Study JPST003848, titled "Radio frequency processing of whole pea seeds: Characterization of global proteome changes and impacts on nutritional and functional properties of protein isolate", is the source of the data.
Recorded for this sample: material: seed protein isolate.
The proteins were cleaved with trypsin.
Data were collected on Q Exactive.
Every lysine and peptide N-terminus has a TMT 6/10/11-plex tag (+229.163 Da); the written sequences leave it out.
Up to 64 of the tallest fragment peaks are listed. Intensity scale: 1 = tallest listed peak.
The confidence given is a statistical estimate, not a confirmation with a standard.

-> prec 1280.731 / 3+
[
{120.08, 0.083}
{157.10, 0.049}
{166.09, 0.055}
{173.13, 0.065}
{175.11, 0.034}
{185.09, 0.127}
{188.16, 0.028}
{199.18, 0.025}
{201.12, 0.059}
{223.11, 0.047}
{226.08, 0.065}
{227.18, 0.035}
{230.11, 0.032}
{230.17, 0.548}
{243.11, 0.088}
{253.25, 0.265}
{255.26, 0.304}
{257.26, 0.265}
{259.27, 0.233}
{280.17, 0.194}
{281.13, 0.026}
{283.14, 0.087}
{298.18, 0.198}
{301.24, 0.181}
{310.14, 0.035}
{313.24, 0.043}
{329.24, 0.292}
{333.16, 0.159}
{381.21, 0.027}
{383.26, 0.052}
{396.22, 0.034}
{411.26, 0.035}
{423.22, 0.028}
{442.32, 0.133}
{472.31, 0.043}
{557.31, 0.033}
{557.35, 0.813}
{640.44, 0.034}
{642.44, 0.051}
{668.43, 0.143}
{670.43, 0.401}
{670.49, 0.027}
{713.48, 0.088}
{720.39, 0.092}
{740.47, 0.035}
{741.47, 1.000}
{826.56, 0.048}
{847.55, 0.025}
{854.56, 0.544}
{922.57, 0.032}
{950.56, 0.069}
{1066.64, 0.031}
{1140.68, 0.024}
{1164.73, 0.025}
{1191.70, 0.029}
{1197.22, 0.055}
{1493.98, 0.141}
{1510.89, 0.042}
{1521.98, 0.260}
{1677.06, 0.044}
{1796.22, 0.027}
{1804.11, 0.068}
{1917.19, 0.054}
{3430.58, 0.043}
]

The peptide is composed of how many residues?
Residue count: 32.

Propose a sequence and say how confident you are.
#1 VLDLAIPVNKPGQLQSFLLSGTQNQPSLLSGF (high, 99%)

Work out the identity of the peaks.
120.08: imm. F
157.10: int PS-CO
166.09: y1
173.13: int LS-CO
185.09: int PS
199.18: int LL-CO
201.12: int LS
223.11: y2
227.18: int LL
230.11: int TQ
230.17: tag ion
243.11: int QN
280.17: int PSL-H2O
283.14: int PGQ
298.18: int PSL
301.24: a1
310.14: y3
329.24: b1
396.22: int PGQL
411.26: int PSLL
423.22: y4
442.32: b2
472.31: int NK
557.35: b3
642.44: a4
668.43: int PVNK
670.43: b4
713.48: a5
720.39: y7
741.47: b5
826.56: a6
854.56: b6
1066.64: b16(2+)
1164.73: b9
1493.98: a10
1521.98: b10
1804.11: b13
1917.19: b14